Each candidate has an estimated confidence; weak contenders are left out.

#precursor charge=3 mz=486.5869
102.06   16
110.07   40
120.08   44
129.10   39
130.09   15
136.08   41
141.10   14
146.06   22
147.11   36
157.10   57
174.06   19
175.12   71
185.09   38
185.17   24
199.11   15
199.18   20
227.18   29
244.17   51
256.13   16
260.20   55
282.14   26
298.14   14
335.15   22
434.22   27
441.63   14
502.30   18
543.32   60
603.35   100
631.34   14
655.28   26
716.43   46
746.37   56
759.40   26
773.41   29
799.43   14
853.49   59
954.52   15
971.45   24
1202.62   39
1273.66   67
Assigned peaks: y1 at 175.12, y4 at 502.30, y5 at 603.35, y6 at 716.43, y7 at 853.49, y10 at 1202.62, y11 at 1273.66, b2 at 185.09, a2 at 157.10, int(PAGYEH) at 655.28, immonium E at 102.06, immonium H at 110.07, immonium Y at 136.08
Peptide candidates:
1. SPAGYEHITIVDR | 99%
Elemental formula: C64H100N18O21
Monoisotopic mass: 1456.7310 Da
Precursor mass error: +5.4 ppm
Bond coverage: 7 of 12
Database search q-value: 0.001
Organism: Sordaria macrospora

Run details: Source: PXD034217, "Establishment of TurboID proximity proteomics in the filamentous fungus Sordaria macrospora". The sample analysed here came from Sordaria macrospora. Sample details: material: mycelium; medium: Sordaria Westergaard's medium with 50 nM biotin and 40 mg/L arginine; time: 4 days growth; treatment: biotin boost 10 µM, 30 min; extract: biotin affinity purification (Strep-Tactin). The proteins underwent trypsin digestion. What were the spectra measured on? Q Exactive HF. Processing: isotope clusters collapsed and converted to charge 1; other peaks left as measured.